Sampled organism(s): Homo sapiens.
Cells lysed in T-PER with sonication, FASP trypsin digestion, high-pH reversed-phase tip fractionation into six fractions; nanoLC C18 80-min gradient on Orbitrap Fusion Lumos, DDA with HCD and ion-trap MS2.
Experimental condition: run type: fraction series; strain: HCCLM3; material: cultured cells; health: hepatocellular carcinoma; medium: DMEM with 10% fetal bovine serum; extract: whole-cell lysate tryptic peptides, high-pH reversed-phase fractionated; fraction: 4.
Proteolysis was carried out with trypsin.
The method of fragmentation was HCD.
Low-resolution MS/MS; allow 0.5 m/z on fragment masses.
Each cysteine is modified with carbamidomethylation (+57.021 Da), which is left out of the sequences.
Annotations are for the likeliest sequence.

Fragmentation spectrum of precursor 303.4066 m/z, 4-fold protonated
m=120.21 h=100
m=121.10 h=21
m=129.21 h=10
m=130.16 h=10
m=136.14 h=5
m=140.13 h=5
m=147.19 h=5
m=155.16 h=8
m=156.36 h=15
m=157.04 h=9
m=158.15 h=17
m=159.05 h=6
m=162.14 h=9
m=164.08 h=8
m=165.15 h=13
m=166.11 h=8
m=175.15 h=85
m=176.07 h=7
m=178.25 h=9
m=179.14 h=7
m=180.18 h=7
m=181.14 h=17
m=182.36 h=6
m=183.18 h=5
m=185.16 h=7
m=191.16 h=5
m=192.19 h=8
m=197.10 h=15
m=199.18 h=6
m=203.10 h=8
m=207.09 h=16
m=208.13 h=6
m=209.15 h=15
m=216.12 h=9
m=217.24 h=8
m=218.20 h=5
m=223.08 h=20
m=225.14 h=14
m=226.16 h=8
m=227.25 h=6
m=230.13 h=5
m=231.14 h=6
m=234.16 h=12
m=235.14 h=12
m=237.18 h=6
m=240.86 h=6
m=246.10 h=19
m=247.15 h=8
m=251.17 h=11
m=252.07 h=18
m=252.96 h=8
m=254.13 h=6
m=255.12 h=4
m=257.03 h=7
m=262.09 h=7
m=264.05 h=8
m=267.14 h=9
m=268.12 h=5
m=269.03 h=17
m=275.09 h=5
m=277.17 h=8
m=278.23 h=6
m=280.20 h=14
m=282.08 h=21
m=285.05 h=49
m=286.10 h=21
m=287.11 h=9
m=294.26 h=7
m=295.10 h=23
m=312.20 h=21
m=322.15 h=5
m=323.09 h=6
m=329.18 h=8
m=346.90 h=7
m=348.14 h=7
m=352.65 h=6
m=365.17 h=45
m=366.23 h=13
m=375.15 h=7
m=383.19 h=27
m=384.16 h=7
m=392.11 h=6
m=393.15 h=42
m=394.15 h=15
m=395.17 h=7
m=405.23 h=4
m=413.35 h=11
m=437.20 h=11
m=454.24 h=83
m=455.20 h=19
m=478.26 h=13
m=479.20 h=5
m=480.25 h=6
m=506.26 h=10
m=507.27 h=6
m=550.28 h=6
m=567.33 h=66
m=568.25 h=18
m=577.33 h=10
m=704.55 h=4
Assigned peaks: imm(F) 120.21, y1 175.15, a2 207.09, b2 235.14, y2-NH3 295.10, y2 312.20, y3-H2O 365.17, y3 383.19, y3 13C 384.16, y4-NH3 437.20, y4 454.24, y4 13C 455.20, y5 567.33, y5 13C 568.25
Ranking:
1. FSQGSHLAAHR | confident, 99%
Elemental formula: C52H79N19O15
Cleavages seen: 6 of 10
Taxon: Homo sapiens
Measured neutral mass: 1209.597 Da
Order taken from the database: F1-S2, Q3-H6